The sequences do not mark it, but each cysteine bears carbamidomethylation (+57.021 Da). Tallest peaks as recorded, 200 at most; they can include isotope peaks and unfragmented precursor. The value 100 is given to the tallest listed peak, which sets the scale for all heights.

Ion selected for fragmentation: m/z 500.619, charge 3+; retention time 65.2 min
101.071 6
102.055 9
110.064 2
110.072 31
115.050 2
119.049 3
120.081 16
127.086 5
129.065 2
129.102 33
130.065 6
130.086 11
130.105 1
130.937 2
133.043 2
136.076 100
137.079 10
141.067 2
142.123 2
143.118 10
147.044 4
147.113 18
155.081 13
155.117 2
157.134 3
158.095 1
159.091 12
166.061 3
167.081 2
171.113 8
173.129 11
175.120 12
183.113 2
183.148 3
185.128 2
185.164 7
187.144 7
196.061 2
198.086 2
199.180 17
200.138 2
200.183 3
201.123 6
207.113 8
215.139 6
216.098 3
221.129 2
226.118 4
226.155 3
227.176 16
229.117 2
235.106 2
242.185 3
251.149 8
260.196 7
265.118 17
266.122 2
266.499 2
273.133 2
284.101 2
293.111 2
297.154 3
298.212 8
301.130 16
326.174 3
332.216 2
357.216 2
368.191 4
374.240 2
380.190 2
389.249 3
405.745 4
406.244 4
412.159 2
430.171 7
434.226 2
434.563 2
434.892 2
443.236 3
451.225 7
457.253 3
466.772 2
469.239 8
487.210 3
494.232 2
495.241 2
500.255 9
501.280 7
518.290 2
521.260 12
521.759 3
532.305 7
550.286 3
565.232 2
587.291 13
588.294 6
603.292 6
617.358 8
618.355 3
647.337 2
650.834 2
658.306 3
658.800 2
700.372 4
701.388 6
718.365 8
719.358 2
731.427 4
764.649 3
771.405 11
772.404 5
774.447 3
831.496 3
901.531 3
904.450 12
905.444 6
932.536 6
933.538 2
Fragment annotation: immonium E = 102.055, a2 = 127.086, y1-H2O = 129.102, y1-NH3 = 130.086, y1-H2O isotope = 130.105, y1 = 147.113, b2 = 155.081, a3 = 226.155, y6-NH3 2+ = 357.216, b4 = 368.191, y3 = 389.249, b5-H2O = 451.225, y8 2+ = 466.772, b5 = 469.239, y4 = 518.290, y5 = 617.358, y7 = 831.496, y8 = 932.536, y8 isotope = 933.538
Putative IDs:
1. [Delta:H(2)C(2)]-AGVNTVTTLVENKK, weak
Neutral mass: 1498.835 Da

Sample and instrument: Biological source: Mus musculus. Conditions of this sample: strain: E14 embryonic stem cells; material: nuclear extract; genotype: endogenous N-terminal FLAG-HA-tagged Kat6b; treatment: FLAG affinity purification, bait KAT6B; extract: anti-FLAG pull-down eluate, in-gel trypsin digest. Peptides were produced with trypsin as the protease. These are HCD spectra acquired on Orbitrap Fusion Lumos.